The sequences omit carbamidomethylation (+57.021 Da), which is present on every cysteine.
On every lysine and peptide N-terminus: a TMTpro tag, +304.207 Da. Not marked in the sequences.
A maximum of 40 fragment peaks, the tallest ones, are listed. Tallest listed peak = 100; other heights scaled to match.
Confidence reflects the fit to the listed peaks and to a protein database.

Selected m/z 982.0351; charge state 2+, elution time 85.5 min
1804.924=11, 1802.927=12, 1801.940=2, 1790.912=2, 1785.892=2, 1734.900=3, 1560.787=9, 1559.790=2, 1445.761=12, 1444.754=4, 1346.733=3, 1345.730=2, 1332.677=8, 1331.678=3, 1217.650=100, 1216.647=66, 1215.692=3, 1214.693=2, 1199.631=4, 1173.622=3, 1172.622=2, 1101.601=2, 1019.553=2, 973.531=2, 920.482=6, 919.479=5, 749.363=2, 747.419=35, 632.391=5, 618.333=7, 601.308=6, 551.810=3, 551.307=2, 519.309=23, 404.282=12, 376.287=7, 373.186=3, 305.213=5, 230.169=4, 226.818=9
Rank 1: VDIDPTVGLMPFQAR
Reliability: moderate, 75%
Lower-ranked matches: VDIDPVTGLMPFQAR (very weak, 25%)
Measured neutral mass: 1962.056 Da
Ion assignments under the best match: 1216.647 y11 | 747.419 b4 | 519.309 b2 | 404.282 b1 | 618.333 y5 | 376.287 a1 | 601.308 y5-17 | 632.391 b3 | 305.213 intact tag | 919.479 y8 | 1199.631 y11-17 | 1444.754 y13 | 373.186 internal PFQ | 1331.678 y12 | 1215.692 b9 13C | 1346.733 b10 13C | 1559.790 y14 | 1214.693 b9 | 1101.601 b8 | 1345.730 b10

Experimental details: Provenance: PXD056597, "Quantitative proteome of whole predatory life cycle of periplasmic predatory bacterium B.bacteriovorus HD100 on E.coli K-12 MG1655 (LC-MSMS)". Biological source: Bdellovibrio bacteriovorus HD100. The sample: strain: HD100 and K-12 MG1655; material: cell pellet; genotype: wild type; medium: Ca/HEPES buffer. The proteins underwent trypsin digestion. Acquired on Orbitrap Fusion Lumos.